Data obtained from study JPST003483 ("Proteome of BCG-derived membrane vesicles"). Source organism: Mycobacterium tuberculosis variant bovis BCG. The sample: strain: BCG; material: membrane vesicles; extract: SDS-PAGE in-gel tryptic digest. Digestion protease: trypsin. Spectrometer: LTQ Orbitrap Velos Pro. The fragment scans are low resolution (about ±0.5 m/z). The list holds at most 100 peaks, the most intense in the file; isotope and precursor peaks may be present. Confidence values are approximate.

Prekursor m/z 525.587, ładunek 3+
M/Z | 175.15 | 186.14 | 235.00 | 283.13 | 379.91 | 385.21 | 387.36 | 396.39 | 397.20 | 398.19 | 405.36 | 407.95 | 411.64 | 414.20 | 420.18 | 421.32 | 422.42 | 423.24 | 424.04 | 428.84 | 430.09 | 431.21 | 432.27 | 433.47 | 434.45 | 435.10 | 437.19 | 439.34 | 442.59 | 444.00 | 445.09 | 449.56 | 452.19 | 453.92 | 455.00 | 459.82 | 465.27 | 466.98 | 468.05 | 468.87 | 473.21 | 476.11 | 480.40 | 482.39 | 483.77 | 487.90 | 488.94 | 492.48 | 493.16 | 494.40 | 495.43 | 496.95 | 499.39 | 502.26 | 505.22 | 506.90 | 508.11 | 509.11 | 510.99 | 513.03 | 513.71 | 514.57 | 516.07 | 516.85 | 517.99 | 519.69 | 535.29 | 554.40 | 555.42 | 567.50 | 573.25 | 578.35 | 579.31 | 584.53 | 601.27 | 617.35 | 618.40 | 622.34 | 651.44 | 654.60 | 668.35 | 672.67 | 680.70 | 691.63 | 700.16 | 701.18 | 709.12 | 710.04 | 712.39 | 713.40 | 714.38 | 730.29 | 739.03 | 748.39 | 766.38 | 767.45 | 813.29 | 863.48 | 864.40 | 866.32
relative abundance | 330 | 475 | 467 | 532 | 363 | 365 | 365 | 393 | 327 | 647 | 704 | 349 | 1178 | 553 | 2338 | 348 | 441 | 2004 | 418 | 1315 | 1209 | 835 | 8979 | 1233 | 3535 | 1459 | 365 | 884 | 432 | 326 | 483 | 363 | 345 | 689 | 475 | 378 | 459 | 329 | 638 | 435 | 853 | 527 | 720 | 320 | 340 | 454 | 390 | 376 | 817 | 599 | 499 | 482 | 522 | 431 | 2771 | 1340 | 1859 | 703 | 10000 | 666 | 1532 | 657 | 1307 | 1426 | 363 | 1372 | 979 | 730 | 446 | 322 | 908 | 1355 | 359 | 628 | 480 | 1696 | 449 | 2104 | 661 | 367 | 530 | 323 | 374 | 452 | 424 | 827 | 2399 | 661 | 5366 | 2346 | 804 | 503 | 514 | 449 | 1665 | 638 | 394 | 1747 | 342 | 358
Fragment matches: 175.15 = y1; 420.18 = y4; 535.29 = y5; 622.34 = y6; 766.38 = y8; 863.48 = y9; 432.27 = y9^2; 573.25 = y12^2; 473.21 = y14^3; 430.09 = b3; 712.39 = b6; 578.35 = b11^2; 701.18 = b14^2; 709.12 = y14^2 or y7; 519.69 = parent-H2O^3; 421.32 = y4 M+1; 713.40 = b6 M+1; 767.45 = y8 M+1; 864.40 = y9 M+1
Peptide candidates:
- (cam)-TDRPGKPGSSDTSGR - medium, 70%